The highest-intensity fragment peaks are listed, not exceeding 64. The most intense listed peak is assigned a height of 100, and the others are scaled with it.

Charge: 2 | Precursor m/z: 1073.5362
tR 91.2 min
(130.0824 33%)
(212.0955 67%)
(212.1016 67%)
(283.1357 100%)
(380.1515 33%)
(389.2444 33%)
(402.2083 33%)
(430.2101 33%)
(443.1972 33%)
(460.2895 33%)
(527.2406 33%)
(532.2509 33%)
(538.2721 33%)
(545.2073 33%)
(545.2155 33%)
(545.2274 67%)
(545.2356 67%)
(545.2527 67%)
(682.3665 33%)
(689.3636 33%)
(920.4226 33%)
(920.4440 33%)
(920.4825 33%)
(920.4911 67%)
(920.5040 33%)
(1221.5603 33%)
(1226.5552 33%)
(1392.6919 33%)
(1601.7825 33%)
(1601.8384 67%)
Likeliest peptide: PGGAFDPLGLADDPDTFAELK
Posterior probability: 0.90
Mods: none | Chemical formula: C97H144N22O33 | Precursor mass error: +14.5 ppm | Bond coverage: 7 of 20 | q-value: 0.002 | Observed mass: 2145.058 Da
Peak identities: 283.1357: b_4 | 212.1016: b_3 | 545.2356: b_6 | 389.2444: y_3 | 430.2101: b_5 | 920.4825: y_8 | 1221.5603: y_11 | 1226.5552: b_13 | 1601.7825: y_15

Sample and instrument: Sampled organism(s): Chlamydomonas reinhardtii. Protease for the digest: trypsin. The instrument used was TripleTOF 5600.